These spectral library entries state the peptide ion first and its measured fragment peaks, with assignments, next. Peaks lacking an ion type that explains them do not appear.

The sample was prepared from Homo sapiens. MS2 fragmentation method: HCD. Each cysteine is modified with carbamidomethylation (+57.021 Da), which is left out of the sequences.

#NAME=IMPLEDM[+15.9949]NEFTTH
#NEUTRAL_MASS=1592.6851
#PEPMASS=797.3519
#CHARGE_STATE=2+
#MZ | RelativeIntensity [%] | Annotation
110.072 | 45 | immonium H
120.081 | 12 | immonium F
156.077 | 100 | y1
217.137 | 66 | a2
239.113 | 7 | y2-H2O
245.132 | 14 | b2
257.124 | 35 | y2
340.188 | 36 | int. PLE
358.171 | 38 | y3
455.215 | 41 | int. PLED
505.243 | 31 | y4
506.158 | 11 | int. EDM[+15.9949]N
634.283 | 13 | y5
643.286 | 16 | y11-CH4SO^2+
675.287 | 50 | y11^2+
675.784 | 69 | y11^2+ 13C
895.359 | 11 | y7
1010.389 | 35 | y8
1139.428 | 26 | y9
1140.422 | 28 | y9 13C
1285.573 | 10 | y11-CH4SO
Certainty: very strong, 99%

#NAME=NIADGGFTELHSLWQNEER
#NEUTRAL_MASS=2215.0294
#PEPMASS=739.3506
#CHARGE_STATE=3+
#MZ | RelativeIntensity [%] | Annotation
159.092 | 18 | immonium W
173.129 | 2 | int. SL-CO
175.119 | 11 | y1
183.113 | 17 | int. SL-H2O
200.139 | 100 | a2
201.123 | 7 | int. SL
211.107 | 2 | b2-NH3
215.139 | 6 | int. EL-CO
228.134 | 26 | b2
243.133 | 2 | int. EL
244.092 | 3 | int. NE
282.144 | 2 | b3-NH3
299.171 | 8 | b3
304.162 | 8 | y2
344.182 | 2 | int. TEL
357.176 | 4 | int. IADG
547.244 | 9 | y4
599.782 | 2 | y9^2+
675.305 | 10 | b7
861.383 | 17 | y6
901.929 | 24 | y15^2+
959.436 | 17 | y16^2+
974.468 | 13 | y7
986.452 | 10 | y17-NH3^2+
994.960 | 54 | y17^2+
1061.500 | 33 | y8
1198.558 | 36 | y9
1311.642 | 9 | y10
1312.639 | 11 | y10 13C
1440.692 | 2 | y11
1441.689 | 2 | y11 13C
1541.737 | 5 | b14
Certainty: very strong, 99%